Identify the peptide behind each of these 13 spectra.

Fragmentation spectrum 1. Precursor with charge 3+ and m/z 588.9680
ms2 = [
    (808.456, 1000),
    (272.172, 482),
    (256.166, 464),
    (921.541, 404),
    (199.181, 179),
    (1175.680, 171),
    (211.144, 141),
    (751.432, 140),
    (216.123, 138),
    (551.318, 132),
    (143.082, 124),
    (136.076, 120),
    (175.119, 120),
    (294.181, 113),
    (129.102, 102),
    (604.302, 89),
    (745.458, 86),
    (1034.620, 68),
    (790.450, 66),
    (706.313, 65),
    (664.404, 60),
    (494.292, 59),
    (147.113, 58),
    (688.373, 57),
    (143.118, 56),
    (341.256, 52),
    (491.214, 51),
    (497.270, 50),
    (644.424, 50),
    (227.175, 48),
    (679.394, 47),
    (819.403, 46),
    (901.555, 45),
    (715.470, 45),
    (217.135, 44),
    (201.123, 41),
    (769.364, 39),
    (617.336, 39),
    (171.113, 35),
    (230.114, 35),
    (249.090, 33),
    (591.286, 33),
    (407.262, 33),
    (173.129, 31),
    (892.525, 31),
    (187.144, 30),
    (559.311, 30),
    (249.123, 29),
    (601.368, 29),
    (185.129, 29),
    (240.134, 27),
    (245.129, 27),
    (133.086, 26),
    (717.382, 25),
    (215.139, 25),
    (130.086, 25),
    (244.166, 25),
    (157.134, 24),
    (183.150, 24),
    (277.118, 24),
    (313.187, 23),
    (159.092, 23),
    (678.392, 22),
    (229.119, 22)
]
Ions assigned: 175.119 -> y1 +R, 272.172 -> y2 +P, 591.286 -> y5 +GFD, 706.313 -> y6 +D, 819.403 -> y7 +L, 249.090 -> b2 +TM(+15.99), 491.214 -> b4 +LE, 604.302 -> b5 +L, 717.382 -> b6 +I
Proposed peptides:
- TM(+15.99)LELITQLDGFDPR (very high, 99%)
PTMs: oxidation on M2

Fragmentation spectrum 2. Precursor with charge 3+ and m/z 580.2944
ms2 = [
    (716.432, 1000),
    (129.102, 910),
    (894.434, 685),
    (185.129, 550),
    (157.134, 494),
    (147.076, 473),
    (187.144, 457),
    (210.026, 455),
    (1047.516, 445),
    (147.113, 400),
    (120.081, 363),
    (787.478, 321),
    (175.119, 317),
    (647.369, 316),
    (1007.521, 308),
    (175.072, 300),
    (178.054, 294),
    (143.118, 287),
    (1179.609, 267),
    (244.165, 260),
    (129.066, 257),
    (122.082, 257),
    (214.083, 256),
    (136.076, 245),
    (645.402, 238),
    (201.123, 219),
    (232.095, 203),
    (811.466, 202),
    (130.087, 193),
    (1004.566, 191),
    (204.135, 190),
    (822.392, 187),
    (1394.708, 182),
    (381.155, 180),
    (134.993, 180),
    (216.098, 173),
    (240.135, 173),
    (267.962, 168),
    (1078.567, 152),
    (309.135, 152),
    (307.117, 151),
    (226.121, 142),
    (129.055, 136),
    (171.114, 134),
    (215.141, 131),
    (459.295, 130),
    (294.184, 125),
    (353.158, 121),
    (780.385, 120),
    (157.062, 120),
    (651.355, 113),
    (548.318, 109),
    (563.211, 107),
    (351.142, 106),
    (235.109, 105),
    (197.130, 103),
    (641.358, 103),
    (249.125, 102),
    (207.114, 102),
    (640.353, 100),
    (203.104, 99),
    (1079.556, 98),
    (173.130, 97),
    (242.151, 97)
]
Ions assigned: 147.113 -> y1 +K, 294.184 -> y2 +F, 651.355 -> y5 +DNK, 780.385 -> y6 +E, 894.434 -> y7 +N, 1007.521 -> y8 +I, 1078.567 -> y9 +A, 1179.609 -> y10 +T, 1394.708 -> y12 +SQ, 175.072 -> b2 +SS, 232.095 -> b3 +G, 129.102 -> y1-H2O, 130.087 -> y1-NH3, 157.062 -> b2-H2O, 214.083 -> b3-H2O, 147.076 -> a2, 120.081 -> imm F
Proposed peptides:
- SSGLSQTAINEDNKFK (very high, 99%)
PTMs: none

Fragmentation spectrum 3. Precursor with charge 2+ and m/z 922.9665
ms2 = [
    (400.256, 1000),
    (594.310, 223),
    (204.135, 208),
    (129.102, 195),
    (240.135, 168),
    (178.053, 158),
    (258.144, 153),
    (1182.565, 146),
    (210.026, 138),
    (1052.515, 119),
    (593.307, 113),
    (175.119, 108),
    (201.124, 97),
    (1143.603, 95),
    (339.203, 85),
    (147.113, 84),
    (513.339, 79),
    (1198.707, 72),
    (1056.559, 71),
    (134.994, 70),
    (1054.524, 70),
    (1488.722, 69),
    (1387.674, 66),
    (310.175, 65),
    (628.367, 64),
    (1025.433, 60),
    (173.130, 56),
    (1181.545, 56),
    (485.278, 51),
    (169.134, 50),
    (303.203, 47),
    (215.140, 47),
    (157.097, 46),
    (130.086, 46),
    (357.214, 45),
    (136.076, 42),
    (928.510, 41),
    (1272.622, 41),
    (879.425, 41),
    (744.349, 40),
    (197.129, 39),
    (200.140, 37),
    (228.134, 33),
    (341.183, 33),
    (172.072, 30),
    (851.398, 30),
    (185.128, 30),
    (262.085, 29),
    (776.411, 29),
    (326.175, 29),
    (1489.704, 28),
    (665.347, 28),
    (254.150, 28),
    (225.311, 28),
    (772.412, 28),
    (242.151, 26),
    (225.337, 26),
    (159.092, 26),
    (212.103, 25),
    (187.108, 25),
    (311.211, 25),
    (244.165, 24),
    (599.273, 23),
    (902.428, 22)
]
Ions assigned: 147.113 -> y1 +K, 204.135 -> y2 +G, 303.203 -> y3 +V, 400.256 -> y4 +P, 513.339 -> y5 +I, 628.367 -> y6 +D, 928.510 -> y9 +SNV, 1143.603 -> y12 +SGA, 1387.674 -> y14 +DE, 1488.722 -> y15 +T, 157.097 -> b2 +GV, 258.144 -> b3 +T, 357.214 -> b4 +V, 130.086 -> y1-NH3, 187.108 -> y2-NH3, 240.135 -> b3-H2O, 339.203 -> b4-H2O, 129.102 -> a2, 169.134 -> internal PV-CO, 173.130 -> internal VT-CO, 197.129 -> internal PV, 201.124 -> internal VT, 254.150 -> internal PVG
Proposed peptides:
- GVTVTDESGASNVDIPVGK (very high, 99%)
PTMs: none

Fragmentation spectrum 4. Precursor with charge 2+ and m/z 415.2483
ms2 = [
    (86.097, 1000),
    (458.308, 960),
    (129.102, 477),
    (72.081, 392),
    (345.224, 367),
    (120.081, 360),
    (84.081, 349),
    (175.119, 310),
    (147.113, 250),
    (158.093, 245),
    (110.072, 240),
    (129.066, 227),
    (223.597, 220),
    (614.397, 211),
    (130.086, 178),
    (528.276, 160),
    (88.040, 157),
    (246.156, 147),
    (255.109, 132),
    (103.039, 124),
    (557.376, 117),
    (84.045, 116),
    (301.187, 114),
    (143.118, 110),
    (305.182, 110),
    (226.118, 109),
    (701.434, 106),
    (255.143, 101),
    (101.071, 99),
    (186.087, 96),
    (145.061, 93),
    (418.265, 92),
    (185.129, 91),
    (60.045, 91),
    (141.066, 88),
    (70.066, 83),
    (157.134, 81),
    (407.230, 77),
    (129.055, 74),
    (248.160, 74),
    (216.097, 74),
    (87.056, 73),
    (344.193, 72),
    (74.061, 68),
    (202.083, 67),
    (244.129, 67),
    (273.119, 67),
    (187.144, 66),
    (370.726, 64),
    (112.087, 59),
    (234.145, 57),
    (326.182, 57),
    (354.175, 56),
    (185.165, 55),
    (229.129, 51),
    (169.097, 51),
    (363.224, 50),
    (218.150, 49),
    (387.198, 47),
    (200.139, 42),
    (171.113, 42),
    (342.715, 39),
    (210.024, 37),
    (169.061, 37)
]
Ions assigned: 175.119 -> y1 +R, 246.156 -> y2 +A, 345.224 -> y3 +V, 458.308 -> y4 +I, 557.376 -> y5 +V, 614.397 -> y6 +G, 701.434 -> y7 +S, 129.066 -> b2 +AG, 216.097 -> b3 +S, 273.119 -> b4 +G, 158.093 -> y1-NH3, 229.129 -> y2-NH3, 370.726 -> y8-H2O++, 255.109 -> b4-H2O, 354.175 -> b5-H2O, 101.071 -> a2, 143.118 -> internal VA-CO, 145.061 -> internal GS, 171.113 -> internal VA, 202.083 -> internal GSG, 226.118 -> internal SGV-H2O, 244.129 -> internal SGV, 60.045 -> imm S, 72.081 -> imm V, 86.097 -> imm L/I, 112.087 -> imm R-NH3
Proposed peptides:
- AGSGVIVAR (very high, 99%)
PTMs: none

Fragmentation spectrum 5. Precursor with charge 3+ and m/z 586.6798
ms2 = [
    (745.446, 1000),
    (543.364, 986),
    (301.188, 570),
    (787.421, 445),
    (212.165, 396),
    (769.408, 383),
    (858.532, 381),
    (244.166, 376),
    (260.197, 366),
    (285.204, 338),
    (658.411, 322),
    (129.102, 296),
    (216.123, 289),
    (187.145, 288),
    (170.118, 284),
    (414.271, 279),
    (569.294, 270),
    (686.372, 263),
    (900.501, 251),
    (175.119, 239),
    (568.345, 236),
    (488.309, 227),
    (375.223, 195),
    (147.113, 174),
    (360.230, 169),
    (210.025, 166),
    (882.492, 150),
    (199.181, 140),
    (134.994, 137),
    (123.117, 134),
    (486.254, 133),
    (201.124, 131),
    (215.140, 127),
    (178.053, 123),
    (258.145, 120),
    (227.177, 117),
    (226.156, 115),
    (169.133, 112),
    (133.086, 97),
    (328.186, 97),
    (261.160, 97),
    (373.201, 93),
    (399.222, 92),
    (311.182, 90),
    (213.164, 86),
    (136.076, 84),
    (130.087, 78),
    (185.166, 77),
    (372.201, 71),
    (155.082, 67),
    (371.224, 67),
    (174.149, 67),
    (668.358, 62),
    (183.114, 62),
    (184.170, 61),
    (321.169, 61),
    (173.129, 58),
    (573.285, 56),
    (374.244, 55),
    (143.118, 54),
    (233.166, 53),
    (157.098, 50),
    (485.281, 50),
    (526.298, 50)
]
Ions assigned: 147.113 -> y1 +K, 260.197 -> y2 +L, 375.223 -> y3 +D, 488.309 -> y4 +L, 658.411 -> y6 +AV, 745.446 -> y7 +S, 858.532 -> y8 +I, 215.140 -> b2 +LT, 686.372 -> b6, 787.421 -> b7 +T, 900.501 -> b8 +I, 129.102 -> y1-H2O, 130.087 -> y1-NH3, 569.294 -> b5-H2O, 668.358 -> b6-H2O, 769.408 -> b7-H2O, 882.492 -> b8-H2O, 187.145 -> a2, 258.145 -> internal SAV, 328.186 -> internal VLD, 399.222 -> internal AVLD
Proposed peptides:
- LTKDEVTIISAVLDLK (very high, 99%)
PTMs: none

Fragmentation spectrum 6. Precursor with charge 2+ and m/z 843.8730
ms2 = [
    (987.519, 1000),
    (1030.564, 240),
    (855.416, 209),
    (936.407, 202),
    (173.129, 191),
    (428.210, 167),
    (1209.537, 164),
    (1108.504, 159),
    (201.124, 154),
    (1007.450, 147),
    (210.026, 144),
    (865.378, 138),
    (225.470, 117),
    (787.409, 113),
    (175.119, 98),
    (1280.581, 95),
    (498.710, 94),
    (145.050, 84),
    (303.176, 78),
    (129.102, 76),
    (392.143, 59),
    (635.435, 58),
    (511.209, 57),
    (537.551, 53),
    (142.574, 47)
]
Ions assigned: 175.119 -> y1 +R, 865.378 -> y8, 1007.450 -> y10 +AA, 1108.504 -> y11 +T, 1209.537 -> y12 +T, 1280.581 -> y13 +A, 936.407 -> b10
Proposed peptides:
- SSMTATTAANSNSNSSR (high, 90%)
PTMs: none

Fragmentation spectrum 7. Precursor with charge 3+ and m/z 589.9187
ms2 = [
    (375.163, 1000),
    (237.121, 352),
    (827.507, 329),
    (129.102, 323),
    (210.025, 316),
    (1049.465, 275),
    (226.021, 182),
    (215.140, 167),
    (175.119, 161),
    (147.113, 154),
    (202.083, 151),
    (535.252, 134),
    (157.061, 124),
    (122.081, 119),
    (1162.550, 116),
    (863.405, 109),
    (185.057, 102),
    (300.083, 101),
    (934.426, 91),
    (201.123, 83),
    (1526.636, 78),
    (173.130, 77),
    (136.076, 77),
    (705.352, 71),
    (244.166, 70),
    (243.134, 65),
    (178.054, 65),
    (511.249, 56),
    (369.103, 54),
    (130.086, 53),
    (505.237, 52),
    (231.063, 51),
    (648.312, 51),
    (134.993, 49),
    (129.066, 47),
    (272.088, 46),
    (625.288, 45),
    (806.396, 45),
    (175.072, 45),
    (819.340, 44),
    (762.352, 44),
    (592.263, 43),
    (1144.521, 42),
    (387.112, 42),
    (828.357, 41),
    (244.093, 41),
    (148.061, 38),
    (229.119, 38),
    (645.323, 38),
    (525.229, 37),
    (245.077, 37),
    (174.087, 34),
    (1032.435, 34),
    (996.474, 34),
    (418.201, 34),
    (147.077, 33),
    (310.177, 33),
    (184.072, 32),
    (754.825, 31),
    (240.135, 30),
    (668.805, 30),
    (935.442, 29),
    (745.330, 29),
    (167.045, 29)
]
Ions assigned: 147.113 -> y1 +K, 310.177 -> y2 +Y, 511.249 -> y4 +NS, 648.312 -> y5 +H, 762.352 -> y6 +N, 863.405 -> y7 +T, 934.426 -> y8 +A, 1049.465 -> y9 +D, 525.229 -> y9++, 1162.550 -> y10 +L, 625.288 -> y11++ +S, 668.805 -> y12++ +S, 202.083 -> b2 +SN, 129.102 -> y1-H2O, 130.086 -> y1-NH3, 147.077 -> y2-NH3++, 745.330 -> y6-NH3, 1032.435 -> y9-NH3, 184.072 -> b2-H2O, 185.057 -> b2-NH3, 300.083 -> b3-NH3, 174.087 -> a2, 136.076 -> imm Y
Proposed peptides:
- SNDDSSLDATNHNSYK (very high, 99%)
PTMs: none

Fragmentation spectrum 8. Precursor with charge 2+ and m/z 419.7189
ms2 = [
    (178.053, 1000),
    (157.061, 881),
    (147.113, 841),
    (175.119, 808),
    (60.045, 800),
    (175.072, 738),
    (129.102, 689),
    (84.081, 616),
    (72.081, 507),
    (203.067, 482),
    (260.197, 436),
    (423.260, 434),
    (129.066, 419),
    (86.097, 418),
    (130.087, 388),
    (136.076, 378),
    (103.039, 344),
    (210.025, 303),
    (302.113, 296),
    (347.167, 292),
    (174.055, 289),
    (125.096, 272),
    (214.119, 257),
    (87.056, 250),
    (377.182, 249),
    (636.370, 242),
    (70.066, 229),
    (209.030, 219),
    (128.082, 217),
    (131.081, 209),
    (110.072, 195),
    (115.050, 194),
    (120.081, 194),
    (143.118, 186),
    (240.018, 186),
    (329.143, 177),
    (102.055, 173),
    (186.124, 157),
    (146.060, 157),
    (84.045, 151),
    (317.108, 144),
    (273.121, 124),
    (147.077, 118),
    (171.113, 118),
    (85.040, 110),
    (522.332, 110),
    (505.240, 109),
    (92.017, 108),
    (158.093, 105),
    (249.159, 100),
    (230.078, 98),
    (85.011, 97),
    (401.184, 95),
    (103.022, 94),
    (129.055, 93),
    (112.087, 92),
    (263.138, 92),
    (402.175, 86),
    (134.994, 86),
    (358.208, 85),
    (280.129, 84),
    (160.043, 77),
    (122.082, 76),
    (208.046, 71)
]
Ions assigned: 147.113 -> y1 +K, 260.197 -> y2 +L, 423.260 -> y3 +Y, 522.332 -> y4 +V, 636.370 -> y5 +N, 203.067 -> b2 +SD, 317.108 -> b3 +N, 129.102 -> y1-H2O, 130.087 -> y1-NH3, 60.045 -> a1, 175.072 -> a2, 329.143 -> internal DNV, 377.182 -> internal NVY, 72.081 -> imm V, 84.081 -> imm K-NH3, 86.097 -> imm L/I, 87.056 -> imm N, 136.076 -> imm Y
Proposed peptides:
- SDNVYLK (very high, 98%)
PTMs: none

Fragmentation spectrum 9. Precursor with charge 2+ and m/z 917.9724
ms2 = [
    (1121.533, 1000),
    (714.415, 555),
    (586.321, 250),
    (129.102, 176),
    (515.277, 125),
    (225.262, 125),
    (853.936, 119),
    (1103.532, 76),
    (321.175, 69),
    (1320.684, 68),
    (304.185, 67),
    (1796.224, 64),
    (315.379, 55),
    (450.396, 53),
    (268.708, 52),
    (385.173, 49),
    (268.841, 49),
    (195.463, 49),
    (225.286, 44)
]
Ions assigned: 321.175 -> y3 +SSK, 1121.533 -> y11, 1320.684 -> y13 +AK, 853.936 -> y16++ +KEE, 515.277 -> b4, 586.321 -> b5 +A, 714.415 -> b6 +K, 129.102 -> y1-H2O, 1103.532 -> y11-H2O
Proposed peptides:
- KKEEAKPAATETETSSK (high, 90%)
PTMs: none

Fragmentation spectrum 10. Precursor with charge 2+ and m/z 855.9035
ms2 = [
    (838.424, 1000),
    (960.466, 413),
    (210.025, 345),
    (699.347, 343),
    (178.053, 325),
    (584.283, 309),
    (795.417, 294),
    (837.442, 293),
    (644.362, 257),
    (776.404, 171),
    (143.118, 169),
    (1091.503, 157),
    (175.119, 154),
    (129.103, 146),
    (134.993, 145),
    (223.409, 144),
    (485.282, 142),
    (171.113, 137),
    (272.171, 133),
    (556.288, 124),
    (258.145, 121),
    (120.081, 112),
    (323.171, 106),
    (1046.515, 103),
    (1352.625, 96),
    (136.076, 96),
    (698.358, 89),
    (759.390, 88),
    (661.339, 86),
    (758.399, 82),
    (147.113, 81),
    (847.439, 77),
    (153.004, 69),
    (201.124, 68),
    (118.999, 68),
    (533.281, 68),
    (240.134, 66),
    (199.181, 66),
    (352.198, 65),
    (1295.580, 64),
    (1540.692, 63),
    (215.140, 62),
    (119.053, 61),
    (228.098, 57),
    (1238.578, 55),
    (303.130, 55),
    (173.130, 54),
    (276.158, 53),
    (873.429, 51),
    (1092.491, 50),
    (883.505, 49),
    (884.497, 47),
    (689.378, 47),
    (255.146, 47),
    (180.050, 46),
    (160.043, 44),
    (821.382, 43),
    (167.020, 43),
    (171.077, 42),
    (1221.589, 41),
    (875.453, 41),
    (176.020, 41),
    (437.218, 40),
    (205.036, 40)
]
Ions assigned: 147.113 -> y1 +K, 276.158 -> y2 +E, 644.362 -> y6, 759.390 -> y7 +D, 873.429 -> y8 +N, 437.218 -> y8++, 960.466 -> y9 +S, 1091.503 -> y10 +M, 1238.578 -> y11 +F, 1295.580 -> y12 +G, 1352.625 -> y13 +G, 1540.692 -> y15 +ST, 171.113 -> b2 +GI, 258.145 -> b3 +S, 129.103 -> y1-H2O, 240.134 -> b3-H2O, 143.118 -> a2, 303.130 -> internal STGG, 120.081 -> imm F
Proposed peptides:
- GISTGGFMSNDGPTLEK (very high, 99%)
PTMs: none

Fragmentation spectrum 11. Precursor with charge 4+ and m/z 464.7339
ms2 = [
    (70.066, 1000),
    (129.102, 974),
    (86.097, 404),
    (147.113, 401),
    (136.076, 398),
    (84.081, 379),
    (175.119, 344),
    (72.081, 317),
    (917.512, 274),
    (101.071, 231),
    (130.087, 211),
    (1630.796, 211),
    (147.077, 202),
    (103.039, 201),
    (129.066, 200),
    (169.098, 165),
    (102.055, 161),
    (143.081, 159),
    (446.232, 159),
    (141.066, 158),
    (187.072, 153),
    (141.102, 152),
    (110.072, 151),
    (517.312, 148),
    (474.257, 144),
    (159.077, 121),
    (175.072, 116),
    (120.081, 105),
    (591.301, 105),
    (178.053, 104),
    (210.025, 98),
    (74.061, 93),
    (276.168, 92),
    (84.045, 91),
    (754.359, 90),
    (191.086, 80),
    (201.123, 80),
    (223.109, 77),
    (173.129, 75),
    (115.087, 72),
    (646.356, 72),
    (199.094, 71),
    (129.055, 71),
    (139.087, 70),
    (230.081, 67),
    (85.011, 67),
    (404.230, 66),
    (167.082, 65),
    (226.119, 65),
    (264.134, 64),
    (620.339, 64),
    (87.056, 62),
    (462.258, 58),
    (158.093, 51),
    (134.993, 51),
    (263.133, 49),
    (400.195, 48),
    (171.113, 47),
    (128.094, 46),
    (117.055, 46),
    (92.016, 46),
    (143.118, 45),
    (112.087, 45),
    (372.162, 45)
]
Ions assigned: 175.119 -> y1 +R, 276.168 -> y2 +T, 404.230 -> y3 +Q, 517.312 -> y4 +L, 646.356 -> y5 +E, 1630.796 -> y13, 129.066 -> b2 +GA, 226.119 -> b3 +P, 158.093 -> y1-NH3, 101.071 -> a2, 70.066 -> imm P, 74.061 -> imm T, 84.045 -> imm E-H2O, 84.081 -> imm K-NH3, 86.097 -> imm L/I, 102.055 -> imm E, 112.087 -> imm R-NH3
Proposed peptides:
- GAPPTREEEDKELQTR (high, 90%)
PTMs: none

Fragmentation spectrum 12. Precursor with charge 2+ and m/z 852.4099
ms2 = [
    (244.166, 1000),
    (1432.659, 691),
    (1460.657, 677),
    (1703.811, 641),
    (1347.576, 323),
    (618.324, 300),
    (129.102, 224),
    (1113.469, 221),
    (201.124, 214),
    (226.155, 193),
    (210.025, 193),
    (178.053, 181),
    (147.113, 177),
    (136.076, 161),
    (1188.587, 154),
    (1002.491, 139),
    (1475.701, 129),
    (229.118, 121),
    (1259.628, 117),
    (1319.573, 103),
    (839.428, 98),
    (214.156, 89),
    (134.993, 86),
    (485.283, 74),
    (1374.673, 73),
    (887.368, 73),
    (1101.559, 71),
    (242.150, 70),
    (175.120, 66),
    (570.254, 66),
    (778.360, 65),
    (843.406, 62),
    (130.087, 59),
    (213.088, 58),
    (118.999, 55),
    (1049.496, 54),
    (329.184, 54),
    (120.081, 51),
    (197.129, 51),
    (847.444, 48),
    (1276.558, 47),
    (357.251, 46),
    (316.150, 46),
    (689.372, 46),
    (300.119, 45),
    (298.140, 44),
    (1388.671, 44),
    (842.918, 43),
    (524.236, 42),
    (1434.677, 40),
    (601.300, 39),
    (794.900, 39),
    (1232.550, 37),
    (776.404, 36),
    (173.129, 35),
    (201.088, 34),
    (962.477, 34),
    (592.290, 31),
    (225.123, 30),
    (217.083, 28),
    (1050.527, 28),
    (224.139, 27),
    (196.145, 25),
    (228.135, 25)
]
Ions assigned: 147.113 -> y1 +K, 244.166 -> y2 +P, 357.251 -> y3 +L, 962.477 -> y9, 1347.576 -> b12, 1460.657 -> b13 +L, 129.102 -> y1-H2O, 130.087 -> y1-NH3, 226.155 -> y2-H2O, 1319.573 -> a12, 1432.659 -> a13, 843.406 -> precursor-H2O++, 1703.811 -> precursor
Proposed peptides:
- QQPHHNNSTDSTLPK (high, 90%)
PTMs: none

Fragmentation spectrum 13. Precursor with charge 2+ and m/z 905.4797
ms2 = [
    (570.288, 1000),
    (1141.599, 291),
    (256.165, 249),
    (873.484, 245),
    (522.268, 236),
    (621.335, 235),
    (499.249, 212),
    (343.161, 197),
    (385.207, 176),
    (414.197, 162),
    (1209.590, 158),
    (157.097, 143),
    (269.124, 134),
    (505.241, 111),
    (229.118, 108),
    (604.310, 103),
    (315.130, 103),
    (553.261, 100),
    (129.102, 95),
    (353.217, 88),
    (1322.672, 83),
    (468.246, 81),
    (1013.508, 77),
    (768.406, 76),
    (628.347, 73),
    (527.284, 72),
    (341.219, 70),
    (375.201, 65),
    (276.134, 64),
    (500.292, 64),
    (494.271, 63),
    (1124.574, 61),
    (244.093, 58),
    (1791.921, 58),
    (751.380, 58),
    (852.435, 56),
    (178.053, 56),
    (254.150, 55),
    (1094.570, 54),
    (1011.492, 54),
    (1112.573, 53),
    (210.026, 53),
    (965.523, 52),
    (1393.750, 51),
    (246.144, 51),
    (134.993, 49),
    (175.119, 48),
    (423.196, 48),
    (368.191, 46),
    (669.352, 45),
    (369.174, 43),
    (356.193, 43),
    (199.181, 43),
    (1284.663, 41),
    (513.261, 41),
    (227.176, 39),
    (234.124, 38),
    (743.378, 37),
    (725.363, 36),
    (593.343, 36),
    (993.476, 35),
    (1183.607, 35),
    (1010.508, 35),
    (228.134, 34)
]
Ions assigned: 175.119 -> y1 +R, 751.380 -> y5, 852.435 -> y6 +T, 965.523 -> y7 +L, 1094.570 -> y8 +E, 1209.590 -> y9 +D, 1322.672 -> y10 +I, 227.176 -> b2 +LL, 341.219 -> b3 +N, 199.181 -> a2
Proposed peptides:
- LLNFIDELTNWYIR (high, 90%)
PTMs: none

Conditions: The study's record names Chlamydomonas reinhardtii and Saccharomyces cerevisiae. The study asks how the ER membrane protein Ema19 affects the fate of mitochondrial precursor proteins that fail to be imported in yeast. Digestion: trypsin. MS/MS acquired on Q Exactive HF. The software merged each recognised isotope cluster into one peak at charge 1.